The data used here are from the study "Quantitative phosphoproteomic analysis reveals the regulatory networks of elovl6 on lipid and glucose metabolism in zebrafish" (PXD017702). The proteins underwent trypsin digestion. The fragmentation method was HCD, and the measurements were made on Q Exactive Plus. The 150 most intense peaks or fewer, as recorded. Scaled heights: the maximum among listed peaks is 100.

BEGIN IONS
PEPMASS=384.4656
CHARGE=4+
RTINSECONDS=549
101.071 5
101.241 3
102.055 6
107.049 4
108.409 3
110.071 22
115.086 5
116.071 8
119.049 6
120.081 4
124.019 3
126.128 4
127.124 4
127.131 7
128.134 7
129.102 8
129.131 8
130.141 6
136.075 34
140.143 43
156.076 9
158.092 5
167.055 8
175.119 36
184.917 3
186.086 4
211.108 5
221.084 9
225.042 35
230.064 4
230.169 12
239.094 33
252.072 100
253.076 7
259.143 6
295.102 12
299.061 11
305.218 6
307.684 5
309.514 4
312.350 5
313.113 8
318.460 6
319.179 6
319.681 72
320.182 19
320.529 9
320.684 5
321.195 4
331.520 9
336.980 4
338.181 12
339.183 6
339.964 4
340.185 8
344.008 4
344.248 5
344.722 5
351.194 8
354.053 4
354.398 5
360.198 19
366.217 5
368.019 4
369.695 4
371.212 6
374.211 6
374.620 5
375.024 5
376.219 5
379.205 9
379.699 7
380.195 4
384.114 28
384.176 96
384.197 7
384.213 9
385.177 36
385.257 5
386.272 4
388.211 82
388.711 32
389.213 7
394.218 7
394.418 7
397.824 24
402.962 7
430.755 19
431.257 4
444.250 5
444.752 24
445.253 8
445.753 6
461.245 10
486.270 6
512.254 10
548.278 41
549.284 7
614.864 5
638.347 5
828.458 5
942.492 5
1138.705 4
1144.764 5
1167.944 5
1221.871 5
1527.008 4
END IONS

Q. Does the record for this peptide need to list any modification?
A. Yes, it bears a TMT 6/10/11-plex tag on the N-terminus.

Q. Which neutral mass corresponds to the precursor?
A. 1533.833 Da, i.e. (m/z − 1.00728) × 4.

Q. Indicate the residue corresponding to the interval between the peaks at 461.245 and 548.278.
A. For a gap of 87.033, the match is serine (S), with residue mass 87.032.

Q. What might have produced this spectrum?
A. [+229.1629]-RHDHLVSTGQR (99%)

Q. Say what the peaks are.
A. y1 = 175.12; y3 = 360.20; y4 = 461.25; y5 = 548.28; b1 = 386.27; b3++ = 319.68; b4++ = 388.21; b4+++ = 259.14; b5++ = 444.75; y1-NH3 = 158.09; b4-H2O++ = 379.21; b4-NH3++ = 379.70; imm(Q) = 101.07; imm(H) = 110.07; cleaved tag = 230.17; tag reporter = 126.13; tag reporter = 127.12; tag reporter = 127.13; tag reporter = 128.13; tag reporter = 129.13; tag reporter = 130.14; b3++ M+1 = 320.18; b3++ M+2 = 320.68; b4++ M+1 = 388.71; b4++ M+2 = 389.21; b5++ M+1 = 445.25; b5++ M+2 = 445.75; y5 M+1 = 549.28